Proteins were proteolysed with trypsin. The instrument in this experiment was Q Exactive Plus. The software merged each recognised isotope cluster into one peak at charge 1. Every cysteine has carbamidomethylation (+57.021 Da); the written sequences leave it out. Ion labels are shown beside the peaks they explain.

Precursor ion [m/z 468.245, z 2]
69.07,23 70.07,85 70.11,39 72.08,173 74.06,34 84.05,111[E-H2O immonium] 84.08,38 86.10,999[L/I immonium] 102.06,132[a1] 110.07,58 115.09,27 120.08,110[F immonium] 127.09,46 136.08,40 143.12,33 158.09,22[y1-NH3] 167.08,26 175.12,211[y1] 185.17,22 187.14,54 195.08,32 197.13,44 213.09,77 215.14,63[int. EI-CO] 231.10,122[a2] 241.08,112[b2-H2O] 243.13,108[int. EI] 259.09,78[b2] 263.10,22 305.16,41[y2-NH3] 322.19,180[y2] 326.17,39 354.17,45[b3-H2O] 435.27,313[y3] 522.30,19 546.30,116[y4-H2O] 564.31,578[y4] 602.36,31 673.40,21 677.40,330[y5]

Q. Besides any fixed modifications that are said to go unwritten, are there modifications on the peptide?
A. Negative.

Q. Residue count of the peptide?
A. 7 residues.

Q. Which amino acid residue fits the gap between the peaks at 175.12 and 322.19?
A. A gap of 147.07 fits phenylalanine (F), residue mass 147.07.

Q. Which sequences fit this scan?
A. EEIELFR
Match probability: 99%

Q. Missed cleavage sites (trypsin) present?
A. None.

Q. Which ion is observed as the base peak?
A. m/z 86.10, ion L/I immonium, the immonium ion of leucine or isoleucine.